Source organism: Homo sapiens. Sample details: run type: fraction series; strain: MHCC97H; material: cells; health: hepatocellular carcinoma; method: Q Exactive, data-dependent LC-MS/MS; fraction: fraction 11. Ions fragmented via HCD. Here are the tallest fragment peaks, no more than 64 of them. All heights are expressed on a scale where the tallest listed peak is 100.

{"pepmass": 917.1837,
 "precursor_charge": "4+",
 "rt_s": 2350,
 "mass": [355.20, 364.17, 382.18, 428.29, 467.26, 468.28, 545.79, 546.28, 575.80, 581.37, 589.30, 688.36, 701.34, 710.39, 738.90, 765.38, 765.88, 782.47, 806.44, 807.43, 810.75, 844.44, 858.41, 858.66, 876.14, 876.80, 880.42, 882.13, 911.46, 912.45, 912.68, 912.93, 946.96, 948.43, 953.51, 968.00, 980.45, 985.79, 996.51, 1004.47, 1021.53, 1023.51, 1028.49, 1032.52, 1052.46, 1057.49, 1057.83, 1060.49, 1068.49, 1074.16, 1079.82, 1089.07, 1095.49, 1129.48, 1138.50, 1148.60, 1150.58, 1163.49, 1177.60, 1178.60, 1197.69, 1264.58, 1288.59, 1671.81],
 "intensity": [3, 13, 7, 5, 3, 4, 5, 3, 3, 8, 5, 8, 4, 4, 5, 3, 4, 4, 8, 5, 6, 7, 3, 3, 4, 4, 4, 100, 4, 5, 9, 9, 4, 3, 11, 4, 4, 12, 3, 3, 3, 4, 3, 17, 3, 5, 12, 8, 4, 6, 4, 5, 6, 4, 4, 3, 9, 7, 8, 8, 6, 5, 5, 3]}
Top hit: FSFLSKPVDENHQQDGDEDSLVSHFYTNPIAK as its M+1 isotope
Chance of being right: 85%
Other contenders: another sequence or form (15%)
PTMs: none | Calculated mass: 3663.7118 Da | Explained intensity: 44% | Bond coverage: 19 of 31 | From protein: Nuclear pore complex protein Nup98-Nup96 (NUP98, P52948) | Precursor neutral mass: 3664.706 Da (M+1 peak)
Ions assigned: 364.17 (b3-H2O), 382.18 (b3), 428.29 (y4), 545.79 (y9++), 575.80 (b10++), 589.30 (y10++), 701.34 (b12++), 710.39 (b6), 738.90 (y13++), 765.38 (b13++), 765.88 (b13++ M+1), 806.44 (y7), 807.43 (b7), 858.41 (y30++++), 858.66 (y30++++ M+1), 912.45 (p-H2O++++), 912.68 (p-NH3++++), 912.93 (p-NH3++++ M+1), 946.96 (y17++), 953.51 (y8), 985.79 (y26+++), 1004.47 (y18++), 1021.53 (b9), 1028.49 (y27+++), 1057.49 (y28+++), 1057.83 (y28+++ M+1), 1068.49 (y19++), 1079.82 (b28+++), 1129.48 (b20-H2O++), 1138.50 (b20++), 1150.58 (b10), 1177.60 (y10), 1178.60 (y10 M+1)